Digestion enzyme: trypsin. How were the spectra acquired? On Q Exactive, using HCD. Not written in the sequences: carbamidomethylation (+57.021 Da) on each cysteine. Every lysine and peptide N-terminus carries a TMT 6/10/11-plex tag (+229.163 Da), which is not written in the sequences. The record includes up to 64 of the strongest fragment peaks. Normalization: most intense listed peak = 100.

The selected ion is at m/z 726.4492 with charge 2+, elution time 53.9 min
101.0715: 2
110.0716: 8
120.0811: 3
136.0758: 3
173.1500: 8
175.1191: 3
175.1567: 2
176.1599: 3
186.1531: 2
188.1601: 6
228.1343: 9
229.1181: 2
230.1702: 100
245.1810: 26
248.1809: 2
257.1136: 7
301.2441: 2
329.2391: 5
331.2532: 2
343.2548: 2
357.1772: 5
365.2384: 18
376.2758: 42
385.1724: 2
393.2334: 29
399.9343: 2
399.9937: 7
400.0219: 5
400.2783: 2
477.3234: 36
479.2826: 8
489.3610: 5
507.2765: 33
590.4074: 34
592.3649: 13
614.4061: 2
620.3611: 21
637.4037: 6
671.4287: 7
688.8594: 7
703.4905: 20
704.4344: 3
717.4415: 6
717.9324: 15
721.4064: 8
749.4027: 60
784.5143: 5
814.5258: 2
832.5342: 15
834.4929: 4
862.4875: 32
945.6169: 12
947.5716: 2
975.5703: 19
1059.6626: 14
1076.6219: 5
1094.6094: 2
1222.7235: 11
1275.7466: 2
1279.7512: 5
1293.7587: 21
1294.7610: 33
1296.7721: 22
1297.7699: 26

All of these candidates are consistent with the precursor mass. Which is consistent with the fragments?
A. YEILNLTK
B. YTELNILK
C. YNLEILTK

C: YNLEILTK.

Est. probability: 0.99
Assignments: Imm-Y at 136.0758, NL internal at 228.1343, cleaved tag at 230.1702, NLE internal at 357.1772, a1 at 365.2384, y1 at 376.2758, b1 at 393.2334, y2 at 477.3234, a2 at 479.2826, b2 at 507.2765, y3 at 590.4074, a3 at 592.3649, b3 at 620.3611, y4 at 703.4905, parent-H2O²⁺ at 717.4415, parent-NH3²⁺ at 717.9324, a4 at 721.4064, b4 at 749.4027, y5-H2O at 814.5258, y5 at 832.5342, a5 at 834.4929, b5 at 862.4875, y6 at 945.6169, a6 at 947.5716, b6 at 975.5703, y7 at 1059.6626, b7 at 1076.6219